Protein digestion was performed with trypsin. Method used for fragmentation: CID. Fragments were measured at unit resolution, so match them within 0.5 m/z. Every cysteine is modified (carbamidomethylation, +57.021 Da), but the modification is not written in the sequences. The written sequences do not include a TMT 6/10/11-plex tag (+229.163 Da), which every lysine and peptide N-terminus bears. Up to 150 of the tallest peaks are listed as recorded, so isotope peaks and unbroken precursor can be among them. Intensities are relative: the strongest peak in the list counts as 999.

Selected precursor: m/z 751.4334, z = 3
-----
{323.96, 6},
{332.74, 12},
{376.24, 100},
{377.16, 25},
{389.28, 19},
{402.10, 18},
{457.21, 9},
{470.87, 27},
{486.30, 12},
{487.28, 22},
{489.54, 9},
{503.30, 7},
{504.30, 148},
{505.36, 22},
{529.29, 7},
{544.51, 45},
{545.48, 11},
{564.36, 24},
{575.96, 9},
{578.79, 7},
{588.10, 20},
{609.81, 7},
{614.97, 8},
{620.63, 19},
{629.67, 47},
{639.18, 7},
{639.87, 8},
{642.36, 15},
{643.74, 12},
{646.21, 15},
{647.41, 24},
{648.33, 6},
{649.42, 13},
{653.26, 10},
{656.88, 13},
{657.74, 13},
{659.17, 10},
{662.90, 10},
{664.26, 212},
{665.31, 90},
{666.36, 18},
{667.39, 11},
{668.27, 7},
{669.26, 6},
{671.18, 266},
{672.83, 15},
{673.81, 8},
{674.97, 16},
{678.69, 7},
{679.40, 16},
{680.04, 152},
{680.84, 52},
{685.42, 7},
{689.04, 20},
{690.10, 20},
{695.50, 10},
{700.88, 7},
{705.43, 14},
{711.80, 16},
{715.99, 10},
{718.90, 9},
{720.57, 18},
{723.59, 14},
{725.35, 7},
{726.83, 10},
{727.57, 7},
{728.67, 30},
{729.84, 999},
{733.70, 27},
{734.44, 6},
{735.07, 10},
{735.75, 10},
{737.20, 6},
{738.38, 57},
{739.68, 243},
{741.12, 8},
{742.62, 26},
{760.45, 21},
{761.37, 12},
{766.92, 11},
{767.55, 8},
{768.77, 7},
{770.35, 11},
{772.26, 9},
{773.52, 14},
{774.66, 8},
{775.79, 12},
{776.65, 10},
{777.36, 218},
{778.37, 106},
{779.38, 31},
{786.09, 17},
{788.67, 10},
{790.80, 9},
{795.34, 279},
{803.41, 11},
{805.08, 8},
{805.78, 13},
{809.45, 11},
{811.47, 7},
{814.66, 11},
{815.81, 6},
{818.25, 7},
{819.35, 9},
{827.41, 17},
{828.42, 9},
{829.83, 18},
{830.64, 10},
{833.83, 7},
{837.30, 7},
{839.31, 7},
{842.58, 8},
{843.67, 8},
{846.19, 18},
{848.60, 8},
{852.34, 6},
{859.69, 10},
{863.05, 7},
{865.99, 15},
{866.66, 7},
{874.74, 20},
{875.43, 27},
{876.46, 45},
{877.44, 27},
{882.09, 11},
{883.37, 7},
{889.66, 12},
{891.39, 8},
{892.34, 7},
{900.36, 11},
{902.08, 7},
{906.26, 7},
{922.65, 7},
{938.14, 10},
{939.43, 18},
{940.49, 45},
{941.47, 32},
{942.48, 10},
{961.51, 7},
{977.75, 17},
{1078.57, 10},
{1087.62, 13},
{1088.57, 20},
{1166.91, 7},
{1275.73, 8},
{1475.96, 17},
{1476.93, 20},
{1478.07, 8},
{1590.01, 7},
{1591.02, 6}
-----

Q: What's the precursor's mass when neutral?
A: Take the m/z, subtract 1.00728, multiply what remains by 3, and you get 2251.278 Da.

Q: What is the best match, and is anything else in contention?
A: WLLQGIFSTTVLCQK
Confidence: confident, 99%
Runners-up: none found

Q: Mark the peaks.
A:
- 376.24: y1
- 377.16: y1 13C
- 470.87: b6 2+
- 487.28: y2-NH3
- 504.30: y2
- 505.36: y2 13C
- 544.51: b7 2+
- 664.26: y3
- 665.31: y3 13C
- 680.04: b10-H2O 2+
- 729.84: b11-H2O 2+
- 738.38: b11 2+
- 760.45: y4-NH3
- 761.37: y4-NH3 13C
- 777.36: y4
- 778.37: y4 13C
- 795.34: b12 2+
- 875.43: b13 2+
- 876.46: y5
- 877.44: y5 13C
- 940.49: b6
- 941.47: b6 13C